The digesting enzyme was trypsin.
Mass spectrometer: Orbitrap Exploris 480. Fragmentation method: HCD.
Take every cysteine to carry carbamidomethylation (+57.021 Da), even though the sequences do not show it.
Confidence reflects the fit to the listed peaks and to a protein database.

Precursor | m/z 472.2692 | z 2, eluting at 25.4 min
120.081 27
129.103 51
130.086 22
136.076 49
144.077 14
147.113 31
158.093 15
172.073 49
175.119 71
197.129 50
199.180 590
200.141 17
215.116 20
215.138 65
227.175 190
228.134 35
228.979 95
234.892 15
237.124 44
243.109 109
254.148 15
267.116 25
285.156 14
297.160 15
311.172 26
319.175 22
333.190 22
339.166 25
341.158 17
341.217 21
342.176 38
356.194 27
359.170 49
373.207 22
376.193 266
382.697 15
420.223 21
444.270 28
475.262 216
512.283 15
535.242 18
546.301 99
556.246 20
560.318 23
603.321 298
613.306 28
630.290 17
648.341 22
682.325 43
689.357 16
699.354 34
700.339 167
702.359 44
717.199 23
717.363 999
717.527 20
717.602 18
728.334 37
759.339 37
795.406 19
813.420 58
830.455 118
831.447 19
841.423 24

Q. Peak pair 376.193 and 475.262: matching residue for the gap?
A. A gap of 99.069 fits valine (V), residue mass 99.068.

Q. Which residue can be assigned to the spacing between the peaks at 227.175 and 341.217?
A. The match is asparagine (N): gap 114.042, residue mass 114.043.

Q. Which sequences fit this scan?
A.
1. LLNGAVGGSR 0.99

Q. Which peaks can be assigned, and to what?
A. 144.077 internal NG-CO | 158.093 y1-NH3 | 172.073 internal NG | 175.119 y1 | 199.180 a2 | 200.141 internal LN-CO | 227.175 b2 | 228.134 internal LN | 243.109 internal NGA | 285.156 internal LNG | 319.175 y3 | 341.217 b3 | 342.176 internal NGAV | 356.194 internal LNGA | 359.170 y4-NH3 | 376.193 y4 | 475.262 y5 | 546.301 y6 | 603.321 y7 | 699.354 y8-H2O | 700.339 y8-NH3 | 717.363 y8 | 813.420 y9-NH3 | 830.455 y9

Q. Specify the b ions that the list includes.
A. b2 and b3.

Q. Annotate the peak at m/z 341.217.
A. The ion at m/z 341.217 is b3, corresponding to the first 3 residues (LLN), charge 1+.

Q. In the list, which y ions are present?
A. y1, y3, y4, y5, y6, y7, y8 and y9.

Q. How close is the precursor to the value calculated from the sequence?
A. We calculate m/z 472.2696, so the error is -0.9 ppm.